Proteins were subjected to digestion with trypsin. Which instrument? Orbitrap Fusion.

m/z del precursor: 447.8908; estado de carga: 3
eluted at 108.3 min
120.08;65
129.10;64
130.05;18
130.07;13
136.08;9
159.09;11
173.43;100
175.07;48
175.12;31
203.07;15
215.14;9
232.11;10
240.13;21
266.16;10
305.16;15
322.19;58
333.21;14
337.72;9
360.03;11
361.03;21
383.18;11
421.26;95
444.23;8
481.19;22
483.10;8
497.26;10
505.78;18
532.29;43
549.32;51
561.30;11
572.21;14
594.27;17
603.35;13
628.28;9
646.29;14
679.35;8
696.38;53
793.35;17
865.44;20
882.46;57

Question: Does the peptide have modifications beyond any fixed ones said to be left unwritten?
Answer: No modifications to list.

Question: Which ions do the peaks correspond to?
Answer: 175.12: y1; 322.19: y2; 421.26: y3; 549.32: y4; 696.38: y5; 882.46: y6; 505.78: y7++; 203.07: b2; 646.29: b5; 793.35: b6; 305.16: y2-NH3; 532.29: y4-NH3; 679.35: y5-NH3; 865.44: y6-NH3; 497.26: y7-NH3++; 561.30: y8-H2O++; 628.28: b5-H2O; 175.07: a2; 444.23: internal EKW; 120.08: Imm-F; 159.09: Imm-W

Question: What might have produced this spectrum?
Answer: DSEKWFQVFR (near certain, 99%)

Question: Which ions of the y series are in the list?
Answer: y1, y2, y3, y4, y5, y6 and y7.

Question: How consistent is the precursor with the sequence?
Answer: Theory gives m/z 447.8911; the error is then -0.6 ppm.